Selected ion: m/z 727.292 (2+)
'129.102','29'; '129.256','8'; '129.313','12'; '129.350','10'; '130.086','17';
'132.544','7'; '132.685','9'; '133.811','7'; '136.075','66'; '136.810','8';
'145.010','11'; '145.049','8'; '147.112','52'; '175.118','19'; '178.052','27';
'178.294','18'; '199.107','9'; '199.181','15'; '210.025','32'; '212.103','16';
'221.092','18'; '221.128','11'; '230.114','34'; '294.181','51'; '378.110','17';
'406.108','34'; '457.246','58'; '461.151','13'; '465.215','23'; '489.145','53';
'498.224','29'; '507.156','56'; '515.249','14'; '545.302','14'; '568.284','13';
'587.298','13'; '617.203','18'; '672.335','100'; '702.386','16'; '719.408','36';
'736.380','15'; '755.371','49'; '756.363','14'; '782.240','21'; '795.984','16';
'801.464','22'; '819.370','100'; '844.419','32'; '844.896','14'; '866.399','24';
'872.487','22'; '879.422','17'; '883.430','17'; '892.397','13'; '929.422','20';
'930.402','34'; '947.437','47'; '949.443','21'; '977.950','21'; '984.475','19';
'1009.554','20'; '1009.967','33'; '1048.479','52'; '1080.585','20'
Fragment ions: 147.112 y1 +K, 294.181 y2 +F, 457.246 y3 +Y, 672.335 y5 +SQ, 819.370 y6 +M[+15.9949], 947.437 y7 +Q, 1048.479 y8 +T, 406.108 b3 +C[+39.9949]DF, 507.156 b4 +T, 782.240 b6 +QM[+15.9949], 129.102 y1-H2O, 130.086 y1-NH3, 568.284 y4-NH3, 755.371 y6-CH4SO, 883.430 y7-CH4SO, 929.422 y7-H2O, 930.402 y7-NH3, 465.215 y7-H2O++, 984.475 y8-CH4SO, 489.145 b4-H2O, 617.203 b5-H2O, 378.110 a3, 212.103 internal-TQ-H2O, 230.114 internal-TQ, 136.075 imm. Y
Peptide candidates:
1. C[+39.9949]DFTQM[+15.9949]SQYFK - medium

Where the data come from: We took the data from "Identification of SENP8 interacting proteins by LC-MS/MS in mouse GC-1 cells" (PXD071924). The sample was taken from Mus musculus. Sample conditions: strain: GC-1 spermatogonial cell line; material: cell lysate; extract: anti-Flag immunoprecipitation, in-gel digest. Proteins were digested with trypsin. The instrument was Orbitrap Fusion Lumos. Multiply charged fragments may be listed at their singly charged m/z, since the data were charge-deconvoluted.